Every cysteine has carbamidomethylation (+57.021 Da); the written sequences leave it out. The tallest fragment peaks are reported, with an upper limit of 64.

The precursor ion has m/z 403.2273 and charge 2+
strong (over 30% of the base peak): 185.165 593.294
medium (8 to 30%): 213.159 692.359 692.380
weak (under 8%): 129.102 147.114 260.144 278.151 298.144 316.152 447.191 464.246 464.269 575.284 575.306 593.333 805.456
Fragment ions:
ion	m/z
y1	147.11
y2	278.15
y4	464.25
y5	593.29
y6	692.36
b2	213.16
y1-H2O	129.10
y5-H2O	575.28
a2	185.17
internal-ESVM	447.19
ID: LVESVMK [99%]
Mods: none | Theoretical neutral mass: 804.4415 Da | Mass error: -1.8 ppm | Intensity explained: 87% | Backbone bonds with an ion: 5 of 6 | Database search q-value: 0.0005

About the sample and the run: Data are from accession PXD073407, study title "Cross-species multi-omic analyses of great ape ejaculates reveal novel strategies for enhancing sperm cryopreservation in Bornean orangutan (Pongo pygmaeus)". Species listed for the study: Pan troglodytes and Pongo pygmaeus. Experimental condition: material: sperm cells. Digested with trypsin. Spectrometer: Orbitrap Fusion.